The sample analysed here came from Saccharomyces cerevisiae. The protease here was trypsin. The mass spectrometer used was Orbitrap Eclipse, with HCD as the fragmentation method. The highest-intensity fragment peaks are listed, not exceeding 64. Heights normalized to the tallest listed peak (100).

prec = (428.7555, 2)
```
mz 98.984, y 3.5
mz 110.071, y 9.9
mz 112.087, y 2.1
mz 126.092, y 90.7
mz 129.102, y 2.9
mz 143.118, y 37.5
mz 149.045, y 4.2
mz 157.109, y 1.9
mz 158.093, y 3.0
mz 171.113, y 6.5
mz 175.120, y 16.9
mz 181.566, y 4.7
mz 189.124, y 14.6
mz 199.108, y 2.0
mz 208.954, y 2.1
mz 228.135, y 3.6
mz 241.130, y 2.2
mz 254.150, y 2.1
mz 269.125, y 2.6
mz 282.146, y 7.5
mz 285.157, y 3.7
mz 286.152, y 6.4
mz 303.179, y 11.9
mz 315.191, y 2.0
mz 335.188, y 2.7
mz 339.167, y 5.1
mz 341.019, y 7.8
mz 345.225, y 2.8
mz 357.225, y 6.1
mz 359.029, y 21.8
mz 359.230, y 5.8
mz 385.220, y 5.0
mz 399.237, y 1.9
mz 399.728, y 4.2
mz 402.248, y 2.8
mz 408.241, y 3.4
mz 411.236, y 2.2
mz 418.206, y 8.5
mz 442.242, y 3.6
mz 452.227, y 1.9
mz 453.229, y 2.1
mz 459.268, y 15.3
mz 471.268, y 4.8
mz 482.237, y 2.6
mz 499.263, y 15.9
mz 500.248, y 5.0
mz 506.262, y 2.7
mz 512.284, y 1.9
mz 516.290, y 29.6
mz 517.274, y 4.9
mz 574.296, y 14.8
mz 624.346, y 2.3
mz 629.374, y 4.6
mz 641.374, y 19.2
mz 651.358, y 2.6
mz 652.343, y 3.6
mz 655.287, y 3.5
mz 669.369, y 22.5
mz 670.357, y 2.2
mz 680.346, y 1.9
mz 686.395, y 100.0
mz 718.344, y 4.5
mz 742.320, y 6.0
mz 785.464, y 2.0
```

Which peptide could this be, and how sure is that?
AVGK[+42.0106]NK[+42.0106]R (confidence 0.90)

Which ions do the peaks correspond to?
686.40 y5, 126.09 imm. K(ac)-NH3, 143.12 a2, 669.37 y5-NH3, 175.12 y1, 459.27 y3, 171.11 b2, 629.37 y4, 228.14 b3, 442.24 y3-NH3, 158.09 y1-NH3, 345.23 y2, 335.19 y5-NH3 2+, 112.09 imm. R-NH3, 785.46 y6, 315.19 y4 2+, 512.28 b5, 157.11 y1-H2O

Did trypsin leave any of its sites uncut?
No, none.

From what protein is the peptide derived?
Small ribosomal subunit protein eS1B (RPS1B, P23248), residues 2 to 8 (shared; other genes: 1).

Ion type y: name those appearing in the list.
y1, y2, y3, y4, y5 and y6.